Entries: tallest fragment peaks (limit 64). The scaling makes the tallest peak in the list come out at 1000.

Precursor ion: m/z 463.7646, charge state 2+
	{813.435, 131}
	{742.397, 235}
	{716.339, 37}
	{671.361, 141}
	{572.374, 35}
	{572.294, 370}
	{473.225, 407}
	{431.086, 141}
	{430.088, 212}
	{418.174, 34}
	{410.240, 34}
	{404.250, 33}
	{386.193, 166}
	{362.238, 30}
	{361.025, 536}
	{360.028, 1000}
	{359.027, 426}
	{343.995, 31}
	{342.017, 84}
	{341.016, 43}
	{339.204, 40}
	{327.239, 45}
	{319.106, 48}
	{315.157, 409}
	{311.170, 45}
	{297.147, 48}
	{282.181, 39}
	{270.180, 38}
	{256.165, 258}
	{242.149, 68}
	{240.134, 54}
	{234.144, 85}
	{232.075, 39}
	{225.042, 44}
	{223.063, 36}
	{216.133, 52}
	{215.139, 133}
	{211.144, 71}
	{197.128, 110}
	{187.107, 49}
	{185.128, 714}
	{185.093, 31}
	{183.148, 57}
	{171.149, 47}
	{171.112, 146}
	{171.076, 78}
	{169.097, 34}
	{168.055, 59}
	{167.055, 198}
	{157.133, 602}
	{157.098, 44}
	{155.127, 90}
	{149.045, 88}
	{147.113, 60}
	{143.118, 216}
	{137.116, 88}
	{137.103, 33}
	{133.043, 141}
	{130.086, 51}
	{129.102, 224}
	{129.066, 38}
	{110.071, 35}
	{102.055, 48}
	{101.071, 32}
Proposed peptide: LAAVVSAC(cam)K(+8) (0.99)
Modified residues: carbamidomethylation on C8 and a heavy SILAC label on K9
Chemical formula: C33[13C]6H71N9[15N]2O12S
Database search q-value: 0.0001
Protein's organism: Homo sapiens
Stretches of unproven order: none
Annotated peaks:
133.043: C(cam) immonium
137.116: y1-H2O
155.127: y1
157.133: a2
185.128: b2
242.149: internal AAV
256.165: b3
270.180: internal AVV
297.147: y2-H2O
315.157: y2
319.106: internal SAC(cam)
386.193: y3
418.174: internal VSAC(cam)
473.225: y4
572.294: y5
671.361: y6
742.397: y7
813.435: y8

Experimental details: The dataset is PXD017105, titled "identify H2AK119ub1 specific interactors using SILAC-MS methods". The specimen is from Homo sapiens. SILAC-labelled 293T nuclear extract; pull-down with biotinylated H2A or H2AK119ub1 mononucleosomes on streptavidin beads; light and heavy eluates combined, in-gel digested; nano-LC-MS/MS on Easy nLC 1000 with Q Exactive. Sample details: strain: HEK293T; material: nuclear extract pull-down; extract: mononucleosome pull-down, in-gel digest; bait: H2AK119ub1 mononucleosome and unmodified H2A mononucleosome mixed. Proteolysis was carried out with trypsin. Instrument: Q Exactive, HCD.